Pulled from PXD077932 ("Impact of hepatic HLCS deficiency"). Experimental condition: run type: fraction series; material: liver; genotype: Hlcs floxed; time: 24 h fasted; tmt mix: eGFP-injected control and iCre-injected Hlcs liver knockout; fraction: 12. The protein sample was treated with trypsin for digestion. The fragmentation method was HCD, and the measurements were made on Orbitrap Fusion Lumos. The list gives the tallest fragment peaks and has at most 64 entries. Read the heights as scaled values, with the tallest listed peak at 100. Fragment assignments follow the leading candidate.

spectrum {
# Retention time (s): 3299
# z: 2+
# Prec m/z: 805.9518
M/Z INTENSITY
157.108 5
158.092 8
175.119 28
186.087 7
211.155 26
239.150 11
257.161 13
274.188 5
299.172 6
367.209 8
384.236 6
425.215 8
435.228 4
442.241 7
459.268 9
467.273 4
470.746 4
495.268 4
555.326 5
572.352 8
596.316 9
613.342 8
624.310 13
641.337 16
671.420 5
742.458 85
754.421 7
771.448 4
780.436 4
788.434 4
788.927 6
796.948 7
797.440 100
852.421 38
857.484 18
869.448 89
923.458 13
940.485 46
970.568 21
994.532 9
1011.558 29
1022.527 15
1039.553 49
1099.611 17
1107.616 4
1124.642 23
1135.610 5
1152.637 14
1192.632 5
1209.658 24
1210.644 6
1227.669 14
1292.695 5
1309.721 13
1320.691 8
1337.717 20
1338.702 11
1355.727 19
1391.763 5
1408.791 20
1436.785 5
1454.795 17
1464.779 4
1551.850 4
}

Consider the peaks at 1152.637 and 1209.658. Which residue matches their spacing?
They sit 57.021 apart, and that matches glycine (G) (residue mass 57.021).

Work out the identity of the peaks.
{"175.119": "y1", "274.188": "y2", "459.268": "y4", "572.352": "y5", "671.420": "y6", "742.458": "y7", "857.484": "y8", "970.568": "y9", "1099.611": "y10", "1227.669": "y11", "1355.727": "y12", "1454.795": "y13", "384.236": "b3", "641.337": "b5", "754.421": "b6", "869.448": "b7", "435.228": "b7^2+", "940.485": "b8", "470.746": "b8^2+", "1039.553": "b9", "1152.637": "b10", "1209.658": "b11", "1337.717": "b12", "1436.785": "b13", "157.108": "y1-H2O", "158.092": "y1-NH3", "257.161": "y2-NH3", "442.241": "y4-NH3", "555.326": "y5-NH3", "1210.644": "y11-NH3", "1338.702": "y12-NH3", "239.150": "b2-NH3", "367.209": "b3-NH3", "495.268": "b4-NH3", "624.310": "b5-NH3", "852.421": "b7-NH3", "923.458": "b8-NH3", "1022.527": "b9-NH3", "1135.610": "b10-NH3", "1192.632": "b11-NH3", "1320.691": "b12-NH3", "613.342": "a5", "1011.558": "a9", "1124.642": "a10", "1309.721": "a12", "1408.791": "a13", "796.948": "precursor-H2O^2+", "797.440": "precursor-NH3^2+", "186.087": "internal-GQ", "299.172": "internal-IGQ"}

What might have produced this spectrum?
RVQQEIDAVIGQVR
Confidence: 99%

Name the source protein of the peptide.
Cytochrome P450 2D10 (Cyp2d10, P24456), residues 333 to 346; it is shared, with other genes numbering 1.